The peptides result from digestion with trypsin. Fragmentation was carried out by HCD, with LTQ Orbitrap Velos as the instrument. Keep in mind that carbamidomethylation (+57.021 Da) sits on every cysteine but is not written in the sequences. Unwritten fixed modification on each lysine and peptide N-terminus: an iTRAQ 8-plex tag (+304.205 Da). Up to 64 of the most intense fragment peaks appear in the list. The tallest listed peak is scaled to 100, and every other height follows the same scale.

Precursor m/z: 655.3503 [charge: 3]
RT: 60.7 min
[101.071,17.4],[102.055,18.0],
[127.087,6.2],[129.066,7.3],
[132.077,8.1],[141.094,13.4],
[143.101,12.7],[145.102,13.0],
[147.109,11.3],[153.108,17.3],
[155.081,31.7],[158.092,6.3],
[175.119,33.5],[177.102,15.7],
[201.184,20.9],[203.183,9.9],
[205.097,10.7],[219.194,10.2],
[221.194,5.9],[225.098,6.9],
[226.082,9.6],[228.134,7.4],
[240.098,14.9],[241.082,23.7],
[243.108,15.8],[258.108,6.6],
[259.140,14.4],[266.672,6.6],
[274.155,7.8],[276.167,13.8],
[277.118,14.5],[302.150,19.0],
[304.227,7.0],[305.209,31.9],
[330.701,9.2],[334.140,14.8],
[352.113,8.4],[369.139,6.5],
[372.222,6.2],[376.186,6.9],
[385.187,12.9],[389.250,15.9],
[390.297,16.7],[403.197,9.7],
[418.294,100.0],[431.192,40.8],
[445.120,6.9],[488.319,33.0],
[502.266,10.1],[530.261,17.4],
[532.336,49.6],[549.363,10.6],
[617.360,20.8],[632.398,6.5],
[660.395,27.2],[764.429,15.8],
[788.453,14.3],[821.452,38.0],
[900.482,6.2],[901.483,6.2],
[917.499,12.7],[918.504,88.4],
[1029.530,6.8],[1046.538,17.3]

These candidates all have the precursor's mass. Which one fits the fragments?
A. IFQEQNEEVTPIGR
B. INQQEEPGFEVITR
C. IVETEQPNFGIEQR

Answer: B
The b and y ion matches total 3 for A, 14 for B and 2 for C.

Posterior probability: 99%
Fragment assignments: 175.119 y1, 276.167 y2, 389.250 y3, 488.319 y4, 617.360 y5, 764.429 y6, 821.452 y7, 918.504 y8, 418.294 b1, 532.336 b2, 660.395 b3, 788.453 b4, 917.499 b5, 1046.538 b6, 158.092 y1-17, 259.140 y2-17, 372.222 y3-17, 901.483 y8-17, 390.297 a1, 632.398 a3, 127.087 PG-28 internal, 155.081 PG internal, 177.102 GF-28 internal, 205.097 GF internal, 240.098 QE-18 internal, 243.108 NQ internal, 258.108 QE internal, 277.118 FE internal, 302.150 PGF internal, 334.140 GFE internal, 376.186 FEV internal, 431.192 EPGF internal, 530.261 PGFEV internal, 101.071 imm Q, 102.055 imm E, 305.209 whole tag